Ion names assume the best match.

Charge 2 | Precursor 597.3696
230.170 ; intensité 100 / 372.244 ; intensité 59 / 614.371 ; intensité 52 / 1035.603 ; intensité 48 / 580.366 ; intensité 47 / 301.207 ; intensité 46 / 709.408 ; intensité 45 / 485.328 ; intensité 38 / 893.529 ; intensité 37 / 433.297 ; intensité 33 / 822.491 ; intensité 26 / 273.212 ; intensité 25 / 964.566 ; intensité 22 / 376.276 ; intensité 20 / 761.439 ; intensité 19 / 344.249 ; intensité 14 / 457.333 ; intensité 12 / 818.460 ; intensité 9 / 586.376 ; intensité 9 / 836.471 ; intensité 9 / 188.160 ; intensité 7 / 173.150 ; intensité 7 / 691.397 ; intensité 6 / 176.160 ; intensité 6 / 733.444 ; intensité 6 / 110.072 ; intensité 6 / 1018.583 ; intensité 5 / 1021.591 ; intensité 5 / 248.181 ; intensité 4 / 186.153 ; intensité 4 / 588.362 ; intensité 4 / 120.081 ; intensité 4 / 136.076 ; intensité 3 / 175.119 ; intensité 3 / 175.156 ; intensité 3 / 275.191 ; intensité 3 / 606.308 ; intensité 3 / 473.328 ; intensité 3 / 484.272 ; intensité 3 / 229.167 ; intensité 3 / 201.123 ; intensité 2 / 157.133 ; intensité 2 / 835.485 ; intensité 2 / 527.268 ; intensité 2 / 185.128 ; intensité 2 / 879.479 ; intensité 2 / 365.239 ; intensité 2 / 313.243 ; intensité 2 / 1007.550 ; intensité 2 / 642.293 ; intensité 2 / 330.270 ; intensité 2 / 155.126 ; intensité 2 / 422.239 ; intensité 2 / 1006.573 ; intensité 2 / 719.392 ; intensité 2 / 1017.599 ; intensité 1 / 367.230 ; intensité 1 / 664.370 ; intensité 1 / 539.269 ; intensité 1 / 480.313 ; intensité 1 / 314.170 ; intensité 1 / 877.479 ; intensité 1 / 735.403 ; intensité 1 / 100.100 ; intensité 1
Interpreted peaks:
376.276 y1 +K(tmt)
433.297 y2 +G
580.366 y3 +F
709.408 y4 +E
822.491 y5 +I
893.529 y6 +A
301.207 b1 +(tmt)-A
372.244 b2 +A
485.328 b3 +I
614.371 b4 +E
761.439 b5 +F
818.460 b6 +G
691.397 y4-H2O
273.212 a1
344.249 a2
457.333 a3
586.376 a4
733.444 a5
588.362 precursor-H2O²⁺
157.133 AI-CO internal
185.128 AI internal
314.170 AIE internal
120.081 immonium F
230.170 whole tag
Putative IDs:
* (tmt)-AAIEFGK(tmt) (prob. 99%)
Mods: a TMT 6/10/11-plex tag on the N-terminus and a TMT 6/10/11-plex tag on K7
Chemical formula: C50[13C]8H94N10[15N]2O14
Intensity explained: 77%
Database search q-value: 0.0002
Neutral mass: 1192.725 Da
Residues the ladder does not order: none

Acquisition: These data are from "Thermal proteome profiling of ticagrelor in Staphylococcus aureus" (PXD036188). The sample was sourced from Staphylococcus aureus. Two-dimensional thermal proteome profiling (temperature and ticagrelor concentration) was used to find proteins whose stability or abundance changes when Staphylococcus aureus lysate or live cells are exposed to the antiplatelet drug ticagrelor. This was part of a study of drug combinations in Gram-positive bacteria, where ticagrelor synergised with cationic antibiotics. The sample: tmt mix: ticagrelor doses and temperatures (2D thermal proteome profiling). The peptides come from proteins digested with trypsin. The spectra were recorded on Q Exactive.